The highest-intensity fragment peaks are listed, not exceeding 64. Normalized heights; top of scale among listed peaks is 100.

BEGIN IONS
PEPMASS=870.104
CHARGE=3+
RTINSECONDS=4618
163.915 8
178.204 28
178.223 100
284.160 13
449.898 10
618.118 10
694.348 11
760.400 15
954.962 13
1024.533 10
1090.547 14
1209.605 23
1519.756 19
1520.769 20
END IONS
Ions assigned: 284.16: b(3)-18, 694.35: y(6), 760.40: y(12)^2+, 954.96: y(16)^2+, 1209.61: y(9), 1519.76: y(12), 1520.77: y(12) isotope
Ranking:
#1 TTVEGLVSTNSPNVWSK[GG]YGGLER: about even, 60%
#2 something unlisted: about even, 40%

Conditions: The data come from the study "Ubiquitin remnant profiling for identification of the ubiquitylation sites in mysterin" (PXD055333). This sample is of Homo sapiens origin. Sample conditions: strain: HEK293T; material: cells; genotype: mysterin wild type overexpression; extract: K-ε-GG ubiquitin remnant peptide enrichment. Peptides were generated by digestion with trypsin. Acquired on Orbitrap Fusion Lumos with HCD.